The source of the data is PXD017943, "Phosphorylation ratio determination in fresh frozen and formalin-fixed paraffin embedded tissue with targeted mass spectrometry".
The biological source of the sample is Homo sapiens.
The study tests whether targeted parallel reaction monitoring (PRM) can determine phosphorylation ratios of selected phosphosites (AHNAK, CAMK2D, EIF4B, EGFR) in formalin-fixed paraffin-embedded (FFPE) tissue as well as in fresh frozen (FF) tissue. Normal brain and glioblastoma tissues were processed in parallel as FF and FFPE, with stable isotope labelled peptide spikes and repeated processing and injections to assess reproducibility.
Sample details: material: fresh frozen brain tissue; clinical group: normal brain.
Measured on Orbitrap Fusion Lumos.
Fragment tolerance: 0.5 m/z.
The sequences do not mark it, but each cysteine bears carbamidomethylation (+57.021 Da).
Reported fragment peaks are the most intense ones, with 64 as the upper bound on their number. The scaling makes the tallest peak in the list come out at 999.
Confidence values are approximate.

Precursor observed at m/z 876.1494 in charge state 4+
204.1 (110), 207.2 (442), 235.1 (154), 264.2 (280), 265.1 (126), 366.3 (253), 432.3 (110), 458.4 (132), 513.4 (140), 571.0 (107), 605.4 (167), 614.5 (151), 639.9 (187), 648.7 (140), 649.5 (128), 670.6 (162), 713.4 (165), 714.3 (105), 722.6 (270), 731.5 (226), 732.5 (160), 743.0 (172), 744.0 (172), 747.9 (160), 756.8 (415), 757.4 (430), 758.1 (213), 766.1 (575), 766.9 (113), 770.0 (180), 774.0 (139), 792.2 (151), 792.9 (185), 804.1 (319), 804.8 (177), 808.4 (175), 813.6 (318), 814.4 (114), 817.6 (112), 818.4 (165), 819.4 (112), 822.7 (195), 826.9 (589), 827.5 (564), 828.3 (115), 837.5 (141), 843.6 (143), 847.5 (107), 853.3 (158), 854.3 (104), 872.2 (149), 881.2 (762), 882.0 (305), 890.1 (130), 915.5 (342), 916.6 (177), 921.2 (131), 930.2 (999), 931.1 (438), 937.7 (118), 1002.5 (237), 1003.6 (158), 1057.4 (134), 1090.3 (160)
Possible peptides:
#1 SFSSGLHHSLSSSESLPGS[+79.9663]PTHSLSPSPTTPCR 45%
#2 SFSSGLHHSLSSSESLPGSPTHS[+79.9663]LSPSPTTPCR 20%
#3 SFSSGLHHSLSSSESLPGSPT[+79.9663]HSLSPSPTTPCR 15%
#4 SFSSGLHHSLSSSESLPGSPTHSLS[+79.9663]PSPTTPCR 10%
#5 other 10%
The peaks do not settle the modification site.
Organism: Homo sapiens
Peak identities (top candidate):
204.1 110 unknown
207.2 442 a2
235.1 154 b2
264.2 280 unknown
265.1 126 unknown
366.3 253 y6^2+
432.3 110 y3
458.4 132 y8^2+
513.4 140 unknown
571.0 107 b11^2+
605.4 167 unknown
614.5 151 unknown
639.9 187 unknown
648.7 140 unknown
649.5 128 unknown
670.6 162 unknown
713.4 165 unknown
714.3 105 unknown
722.6 270 b14^2+
731.5 226 y6
732.5 160 unknown
743.0 172 unknown
744.0 172 unknown
747.9 160 unknown
756.8 415 unknown
757.4 430 unknown
758.1 213 unknown
766.1 575 b15^2+
766.9 113 unknown
770.0 180 unknown
774.0 139 unknown
792.2 151 unknown
792.9 185 unknown
804.1 319 y15-98^2+
804.8 177 unknown
808.4 175 unknown
813.6 318 b16-18^2+
814.4 114 unknown
817.6 112 unknown
818.4 165 y7
819.4 112 y7 isotope
822.7 195 b16^2+
826.9 589 unknown
827.5 564 unknown
828.3 115 unknown
837.5 141 unknown
843.6 143 unknown
847.5 107 unknown
853.3 158 b8 or y15^2+
854.3 104 unknown
872.2 149 unknown
881.2 762 y17-98^2+ or y16^2+
882.0 305 unknown
890.1 130 unknown
915.5 342 y8
916.6 177 y8 isotope
921.2 131 unknown
930.2 999 y17^2+
931.1 438 unknown
937.7 118 y18-98^2+
1002.5 237 y9
1003.6 158 y9 isotope
1057.4 134 unknown
1090.3 160 unknown